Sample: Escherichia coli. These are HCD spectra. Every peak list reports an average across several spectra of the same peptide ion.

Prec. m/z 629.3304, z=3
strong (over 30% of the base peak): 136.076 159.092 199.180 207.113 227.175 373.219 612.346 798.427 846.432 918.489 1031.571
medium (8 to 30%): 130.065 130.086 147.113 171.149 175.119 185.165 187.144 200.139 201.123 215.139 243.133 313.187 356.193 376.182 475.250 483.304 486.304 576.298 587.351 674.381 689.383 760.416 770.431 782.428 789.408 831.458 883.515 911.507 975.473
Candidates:
* RAVGVEWLEGDSTIPTR	99%
Formula: C82H132N24O27
Monoisotopic mass: 1884.9694 Da
Source protein: Oxygen-dependent choline dehydrogenase (betA, P17444)
Protein positions: 231-247
Taxon: Escherichia coli
Fragment assignments:
159.092 → immonium W
175.119 → y1
356.193 → y3-NH3
373.219 → y3
483.304 → b5
486.304 → y4
587.351 → y5
612.346 → b6
674.381 → y6
770.431 → a7
789.408 → y7
798.427 → b7
846.432 → y8
883.515 → a8
911.507 → b8
975.473 → y9